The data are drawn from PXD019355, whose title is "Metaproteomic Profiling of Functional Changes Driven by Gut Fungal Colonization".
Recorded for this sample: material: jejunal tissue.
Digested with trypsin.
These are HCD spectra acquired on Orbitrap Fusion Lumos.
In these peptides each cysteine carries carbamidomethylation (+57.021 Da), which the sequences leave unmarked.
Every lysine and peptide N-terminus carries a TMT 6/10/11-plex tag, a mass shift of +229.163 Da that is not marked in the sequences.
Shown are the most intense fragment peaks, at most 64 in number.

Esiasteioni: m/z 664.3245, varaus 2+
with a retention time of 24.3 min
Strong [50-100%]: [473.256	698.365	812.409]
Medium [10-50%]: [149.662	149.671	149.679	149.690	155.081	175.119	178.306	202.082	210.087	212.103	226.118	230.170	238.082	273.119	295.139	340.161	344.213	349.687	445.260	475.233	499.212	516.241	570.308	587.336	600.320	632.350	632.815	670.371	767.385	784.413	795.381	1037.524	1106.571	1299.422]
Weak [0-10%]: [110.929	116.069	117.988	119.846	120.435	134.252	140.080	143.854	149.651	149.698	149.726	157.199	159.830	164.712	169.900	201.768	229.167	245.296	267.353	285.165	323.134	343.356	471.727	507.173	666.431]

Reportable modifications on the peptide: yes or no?
No.

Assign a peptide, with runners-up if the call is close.
* NEPQNPGANSA (prob. 99%)

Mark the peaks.
b2 473.256
b5 812.409
b4 698.365
whole tag 230.170
a2 445.260
a5 784.413
b1 344.213
internal PGA 226.118
internal PQN 340.161
a4 670.371
b5-NH3 795.381
y6 516.241
y3-H2O 273.119
b3 570.308
y6-NH3 499.212
b8 1037.524

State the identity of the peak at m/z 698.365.
m/z 698.365 is assigned as b4, that is, the first 4 residues (NEPQ), charge 1+.

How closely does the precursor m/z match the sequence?
The m/z should be 664.3256 in theory, so the error is -1.7 ppm.

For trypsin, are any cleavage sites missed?
None were missed.

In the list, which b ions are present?
b1, b2, b3, b4, b5 and b8.